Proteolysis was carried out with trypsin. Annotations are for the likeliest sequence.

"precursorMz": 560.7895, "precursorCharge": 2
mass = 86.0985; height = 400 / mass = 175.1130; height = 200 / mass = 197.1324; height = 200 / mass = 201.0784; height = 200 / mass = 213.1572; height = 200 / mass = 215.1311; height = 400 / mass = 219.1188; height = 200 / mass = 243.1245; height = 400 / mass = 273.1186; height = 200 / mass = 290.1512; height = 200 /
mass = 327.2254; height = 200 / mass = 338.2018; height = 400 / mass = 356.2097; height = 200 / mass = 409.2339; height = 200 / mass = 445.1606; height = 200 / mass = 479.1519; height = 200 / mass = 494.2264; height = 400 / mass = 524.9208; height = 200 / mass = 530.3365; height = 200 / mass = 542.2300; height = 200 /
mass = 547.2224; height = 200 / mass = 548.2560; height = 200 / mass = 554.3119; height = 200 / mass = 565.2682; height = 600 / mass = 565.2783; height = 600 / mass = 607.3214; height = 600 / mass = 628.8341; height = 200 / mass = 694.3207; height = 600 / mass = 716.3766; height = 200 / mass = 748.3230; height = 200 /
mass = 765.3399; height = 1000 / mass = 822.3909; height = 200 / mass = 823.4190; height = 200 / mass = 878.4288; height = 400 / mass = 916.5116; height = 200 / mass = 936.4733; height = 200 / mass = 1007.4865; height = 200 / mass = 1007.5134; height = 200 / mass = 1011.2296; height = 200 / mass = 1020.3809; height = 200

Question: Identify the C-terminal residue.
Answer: Residue: arginine (R).

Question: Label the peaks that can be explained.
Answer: y7 765.34; y5 565.27; y6 694.32; imm(L/I) 86.10; b3-H2O 338.20; y4 494.23; y8 878.43; y2-NH3 273.12; y2 290.15; b3 356.21; b4-H2O 409.23; y5-NH3 548.26; y7-NH3 748.32

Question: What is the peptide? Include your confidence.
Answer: ELIAEAGFDR (prob. 0.99)

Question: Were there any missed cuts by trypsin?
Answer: Zero.